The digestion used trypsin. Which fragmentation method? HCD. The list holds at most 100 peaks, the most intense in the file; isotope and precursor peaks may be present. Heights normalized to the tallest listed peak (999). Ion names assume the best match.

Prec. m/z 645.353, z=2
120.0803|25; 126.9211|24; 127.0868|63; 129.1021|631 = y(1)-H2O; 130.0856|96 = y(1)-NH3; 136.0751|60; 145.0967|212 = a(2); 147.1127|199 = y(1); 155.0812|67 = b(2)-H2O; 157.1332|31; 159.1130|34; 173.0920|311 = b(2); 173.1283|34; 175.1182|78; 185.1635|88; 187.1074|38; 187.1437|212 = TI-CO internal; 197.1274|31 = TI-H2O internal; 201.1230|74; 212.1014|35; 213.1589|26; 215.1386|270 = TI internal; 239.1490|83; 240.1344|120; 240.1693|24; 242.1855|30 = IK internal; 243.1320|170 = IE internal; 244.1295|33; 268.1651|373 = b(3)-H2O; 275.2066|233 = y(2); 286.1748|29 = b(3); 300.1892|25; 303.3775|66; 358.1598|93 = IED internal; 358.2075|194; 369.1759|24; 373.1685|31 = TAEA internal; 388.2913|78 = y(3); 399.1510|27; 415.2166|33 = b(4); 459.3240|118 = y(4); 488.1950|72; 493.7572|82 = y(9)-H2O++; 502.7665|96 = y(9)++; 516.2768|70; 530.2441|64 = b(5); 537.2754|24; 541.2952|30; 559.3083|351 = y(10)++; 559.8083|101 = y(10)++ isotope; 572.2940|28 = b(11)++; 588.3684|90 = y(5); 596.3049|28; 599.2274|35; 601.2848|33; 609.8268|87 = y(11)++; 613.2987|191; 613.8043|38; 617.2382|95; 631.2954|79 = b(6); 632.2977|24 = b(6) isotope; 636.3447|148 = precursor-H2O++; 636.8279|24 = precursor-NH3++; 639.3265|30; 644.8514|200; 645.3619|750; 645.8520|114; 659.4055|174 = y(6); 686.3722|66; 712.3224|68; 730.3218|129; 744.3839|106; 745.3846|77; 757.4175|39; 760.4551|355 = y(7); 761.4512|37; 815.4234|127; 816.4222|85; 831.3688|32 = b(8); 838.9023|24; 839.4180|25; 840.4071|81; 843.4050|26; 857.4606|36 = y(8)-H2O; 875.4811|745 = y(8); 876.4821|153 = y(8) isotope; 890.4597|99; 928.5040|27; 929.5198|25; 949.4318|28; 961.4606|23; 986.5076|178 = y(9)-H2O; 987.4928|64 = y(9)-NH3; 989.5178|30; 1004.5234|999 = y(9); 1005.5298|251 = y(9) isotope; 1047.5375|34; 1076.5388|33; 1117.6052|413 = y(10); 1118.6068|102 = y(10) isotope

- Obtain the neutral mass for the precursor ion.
  A neutral mass of 1288.691 Da follows from (m/z − 1.00728) × 2.

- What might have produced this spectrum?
  ATIEDTAEAIKK (0.99)

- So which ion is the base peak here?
  m/z 1004.5234 is y(9): the last 9 residues (EDTAEAIKK), charge 1+.